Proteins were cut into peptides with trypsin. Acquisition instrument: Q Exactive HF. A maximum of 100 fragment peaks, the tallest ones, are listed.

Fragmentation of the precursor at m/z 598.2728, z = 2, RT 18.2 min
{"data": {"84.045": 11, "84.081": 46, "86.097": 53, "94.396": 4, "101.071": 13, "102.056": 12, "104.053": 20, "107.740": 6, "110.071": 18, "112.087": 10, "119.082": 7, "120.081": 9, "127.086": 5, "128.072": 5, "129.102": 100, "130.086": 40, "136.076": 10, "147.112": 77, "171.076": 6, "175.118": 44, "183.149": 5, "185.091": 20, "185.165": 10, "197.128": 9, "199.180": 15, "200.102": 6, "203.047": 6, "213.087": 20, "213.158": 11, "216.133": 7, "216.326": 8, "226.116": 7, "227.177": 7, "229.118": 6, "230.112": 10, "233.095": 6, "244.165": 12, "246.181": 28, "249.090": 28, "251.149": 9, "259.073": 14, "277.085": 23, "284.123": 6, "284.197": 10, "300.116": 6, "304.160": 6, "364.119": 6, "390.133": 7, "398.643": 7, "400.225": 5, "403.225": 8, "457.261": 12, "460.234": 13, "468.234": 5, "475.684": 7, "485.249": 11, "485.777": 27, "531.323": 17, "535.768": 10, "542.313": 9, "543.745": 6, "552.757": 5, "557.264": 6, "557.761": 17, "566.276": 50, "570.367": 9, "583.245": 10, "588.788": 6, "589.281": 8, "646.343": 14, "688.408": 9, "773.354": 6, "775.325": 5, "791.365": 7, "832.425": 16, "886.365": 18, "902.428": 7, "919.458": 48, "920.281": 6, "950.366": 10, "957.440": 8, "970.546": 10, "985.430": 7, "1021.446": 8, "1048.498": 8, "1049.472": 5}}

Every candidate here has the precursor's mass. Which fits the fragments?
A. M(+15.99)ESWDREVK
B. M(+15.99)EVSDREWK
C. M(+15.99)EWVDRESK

A, M(+15.99)ESWDREVK. b and y ions matched: 12 for A, 5 for B and 5 for C.

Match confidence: 99%
Marked peaks: 147.112 is y1; 246.181 is y2; 531.323 is y4; 646.343 is y5; 832.425 is y6; 919.458 is y7; 460.234 is y7++; 1048.498 is y8; 277.085 is b2; 364.119 is b3; 950.366 is b7; 475.684 is b7++; 129.102 is y1-H2O; 130.086 is y1-NH3; 902.428 is y7-NH3; 213.087 is b2-CH4SO; 259.073 is b2-H2O; 300.116 is b3-CH4SO; 886.365 is b7-CH4SO; 985.430 is b8-CH4SO; 249.090 is a2; 566.276 is prec-CH4SO++; 84.045 is immonium E-H2O; 84.081 is immonium K-NH3; 102.056 is immonium E; 104.053 is immonium M; 112.087 is immonium R-NH3